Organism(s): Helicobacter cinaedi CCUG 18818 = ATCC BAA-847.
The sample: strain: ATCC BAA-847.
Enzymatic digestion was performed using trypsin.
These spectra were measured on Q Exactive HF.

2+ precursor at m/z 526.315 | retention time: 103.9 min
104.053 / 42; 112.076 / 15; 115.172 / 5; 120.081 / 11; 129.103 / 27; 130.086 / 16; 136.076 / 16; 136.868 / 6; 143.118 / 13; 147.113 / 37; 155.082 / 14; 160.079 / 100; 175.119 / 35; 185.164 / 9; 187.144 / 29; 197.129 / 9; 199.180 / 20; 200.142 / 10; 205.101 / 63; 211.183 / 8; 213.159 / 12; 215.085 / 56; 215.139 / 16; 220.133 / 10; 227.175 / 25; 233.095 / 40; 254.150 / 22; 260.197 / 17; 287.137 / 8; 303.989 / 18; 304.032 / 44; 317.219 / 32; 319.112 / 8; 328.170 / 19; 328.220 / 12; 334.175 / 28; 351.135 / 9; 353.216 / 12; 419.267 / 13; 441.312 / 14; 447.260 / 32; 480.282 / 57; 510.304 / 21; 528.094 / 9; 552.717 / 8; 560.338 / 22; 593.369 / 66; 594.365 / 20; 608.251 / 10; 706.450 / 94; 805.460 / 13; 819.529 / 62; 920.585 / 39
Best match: MTIILYGIK (99%)
PTMs: none
Chemical formula: C50H86N10O12S
Bond coverage: 8 of 8
Taxon: Helicobacter cinaedi
Precursor neutral mass: 1050.615 Da
Residues the ladder does not order: none
Peak labels: 147.113 -> y1 | 260.197 -> y2 | 317.219 -> y3 | 480.282 -> y4 | 593.369 -> y5 | 706.450 -> y6 | 819.529 -> y7 | 920.585 -> y8 | 233.095 -> b2 | 129.103 -> y1-H2O | 130.086 -> y1-NH3 | 215.085 -> b2-H2O | 328.170 -> b3-H2O | 205.101 -> a2 | 187.144 -> int. TI-CO | 197.129 -> int. TI-H2O | 199.180 -> int. II-CO | 215.139 -> int. TI | 227.175 -> int. II | 334.175 -> int. LYG | 447.260 -> int. ILYG | 104.053 -> imm M | 136.076 -> imm Y